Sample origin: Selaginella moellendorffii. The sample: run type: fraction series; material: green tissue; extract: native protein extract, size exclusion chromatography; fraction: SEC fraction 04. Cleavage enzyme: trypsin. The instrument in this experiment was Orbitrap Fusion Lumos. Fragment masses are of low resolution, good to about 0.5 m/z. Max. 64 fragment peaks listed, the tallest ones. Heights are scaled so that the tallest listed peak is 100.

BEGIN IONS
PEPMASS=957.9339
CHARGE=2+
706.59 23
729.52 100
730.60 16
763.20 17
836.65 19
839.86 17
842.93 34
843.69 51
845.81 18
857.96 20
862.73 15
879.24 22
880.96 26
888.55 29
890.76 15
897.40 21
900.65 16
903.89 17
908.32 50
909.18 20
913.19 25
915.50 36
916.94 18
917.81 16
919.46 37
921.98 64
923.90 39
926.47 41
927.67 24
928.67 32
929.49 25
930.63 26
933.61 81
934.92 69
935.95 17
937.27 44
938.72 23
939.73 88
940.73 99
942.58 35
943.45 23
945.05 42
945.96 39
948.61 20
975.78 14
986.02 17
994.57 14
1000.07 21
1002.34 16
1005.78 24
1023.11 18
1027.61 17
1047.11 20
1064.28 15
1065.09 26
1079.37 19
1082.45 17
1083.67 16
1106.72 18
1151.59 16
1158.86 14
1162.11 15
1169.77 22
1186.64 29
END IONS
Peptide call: GPEDSAEADNTVPEQIDK
Chance of being right: 60%
Close rivals: other - 40%
Measured neutral mass: 1913.853 Da
Assigned peaks:
mz,ion
729.52,y6
730.60,y6 iso1
1158.86,y10
1186.64,b12